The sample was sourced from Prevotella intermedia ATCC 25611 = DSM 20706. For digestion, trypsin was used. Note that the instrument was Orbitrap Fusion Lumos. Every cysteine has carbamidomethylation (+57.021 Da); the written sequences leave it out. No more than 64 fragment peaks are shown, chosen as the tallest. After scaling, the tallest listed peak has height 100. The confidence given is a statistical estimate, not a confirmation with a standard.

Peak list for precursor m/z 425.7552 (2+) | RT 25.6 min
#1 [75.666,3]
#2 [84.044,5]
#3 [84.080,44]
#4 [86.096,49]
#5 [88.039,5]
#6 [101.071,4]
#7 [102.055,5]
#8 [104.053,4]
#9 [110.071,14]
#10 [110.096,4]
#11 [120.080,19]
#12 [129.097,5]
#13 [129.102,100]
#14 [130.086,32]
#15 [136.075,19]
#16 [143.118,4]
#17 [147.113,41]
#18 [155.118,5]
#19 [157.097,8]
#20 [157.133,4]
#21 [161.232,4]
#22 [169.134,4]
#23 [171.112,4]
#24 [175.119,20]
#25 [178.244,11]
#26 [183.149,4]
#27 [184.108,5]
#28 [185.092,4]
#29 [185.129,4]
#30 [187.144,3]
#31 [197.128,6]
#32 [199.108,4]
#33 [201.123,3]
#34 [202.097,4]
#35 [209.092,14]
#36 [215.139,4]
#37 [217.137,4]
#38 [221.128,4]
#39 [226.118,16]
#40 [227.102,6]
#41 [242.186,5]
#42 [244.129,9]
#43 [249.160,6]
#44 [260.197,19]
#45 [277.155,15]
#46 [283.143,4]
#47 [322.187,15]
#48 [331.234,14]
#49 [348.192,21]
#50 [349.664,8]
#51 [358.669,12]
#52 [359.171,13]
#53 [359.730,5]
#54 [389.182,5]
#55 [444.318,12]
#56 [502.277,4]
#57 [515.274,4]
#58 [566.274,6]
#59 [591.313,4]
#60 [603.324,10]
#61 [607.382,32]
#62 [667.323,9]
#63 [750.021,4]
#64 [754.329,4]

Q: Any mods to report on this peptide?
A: The answer is no.

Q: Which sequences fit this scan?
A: DKYLALK (99%)

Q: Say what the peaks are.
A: 147.11 is y1, 260.20 is y2, 331.23 is y3, 444.32 is y4, 607.38 is y5, 244.13 is b2, 591.31 is b5, 129.10 is y1-H2O, 130.09 is y1-NH3, 242.19 is y2-H2O, 359.73 is y6-NH3²⁺, 226.12 is b2-H2O, 227.10 is b2-NH3, 389.18 is b3-H2O, 88.04 is a1, 348.19 is internal-YLA, 84.08 is imm K-NH3, 86.10 is imm L/I, 136.08 is imm Y